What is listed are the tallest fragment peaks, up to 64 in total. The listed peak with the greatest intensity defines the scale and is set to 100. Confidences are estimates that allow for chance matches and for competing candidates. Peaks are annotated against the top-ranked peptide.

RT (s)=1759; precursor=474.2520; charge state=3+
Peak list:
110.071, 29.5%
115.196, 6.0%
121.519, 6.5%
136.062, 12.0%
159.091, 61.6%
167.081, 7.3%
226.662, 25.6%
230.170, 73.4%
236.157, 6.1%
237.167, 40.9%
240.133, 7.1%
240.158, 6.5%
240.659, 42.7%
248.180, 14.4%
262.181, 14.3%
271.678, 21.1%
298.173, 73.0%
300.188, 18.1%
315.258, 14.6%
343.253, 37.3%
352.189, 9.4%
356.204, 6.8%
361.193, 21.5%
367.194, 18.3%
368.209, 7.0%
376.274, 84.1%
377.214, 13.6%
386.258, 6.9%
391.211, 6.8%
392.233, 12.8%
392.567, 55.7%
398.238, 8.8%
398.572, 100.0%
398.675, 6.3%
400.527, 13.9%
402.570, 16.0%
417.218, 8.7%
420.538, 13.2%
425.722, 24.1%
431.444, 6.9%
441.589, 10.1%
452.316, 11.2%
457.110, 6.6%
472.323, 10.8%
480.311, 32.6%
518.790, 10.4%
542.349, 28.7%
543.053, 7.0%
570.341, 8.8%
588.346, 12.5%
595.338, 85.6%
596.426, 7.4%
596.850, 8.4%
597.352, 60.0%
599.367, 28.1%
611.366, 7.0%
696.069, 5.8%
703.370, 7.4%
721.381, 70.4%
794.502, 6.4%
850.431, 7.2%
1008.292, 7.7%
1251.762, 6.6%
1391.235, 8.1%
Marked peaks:
ion	m/z
y1 +K(+229.16)	376.274
y2^2+ +P	237.167
b1 +(+229.16)-L	343.253
b2 +H	480.311
b2^2+	240.659
b3 +D	595.338
b3^2+	298.173
b4^2+ +W	391.211
y3-H3PO4	542.349
y3-H3PO4^2+	271.678
b5-H3PO4	850.431
b5-H3PO4^2+	425.722
a1	315.258
a2	452.316
precursor-H3PO4^3+	441.589
H immonium	110.071
W immonium	159.091
whole tag	230.170
Sequences that fit:
* (+229.16)-LHDWS(+79.97)PK(+229.16) (0.99)
Chemical formula: C57[13C]8H100N13[15N]2O18P | Mass error: +1.7 ppm | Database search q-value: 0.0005 | Protein match: Kynurenine 3-monooxygenase (kmo, Q1RLY6) | Protein positions: 144-150 | Neutral mass: 1419.734 Da | Residues the ladder does not order: none

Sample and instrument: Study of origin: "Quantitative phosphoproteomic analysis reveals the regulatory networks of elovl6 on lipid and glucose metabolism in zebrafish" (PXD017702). The sample analysed here came from Danio rerio. Experimental condition: material: liver; extract: IMAC phosphopeptide enrichment; tmt mix: wild type and elovl6 knockout livers. Proteins were cut into peptides with trypsin. Instrument used: Q Exactive Plus. Fragmentation used: HCD.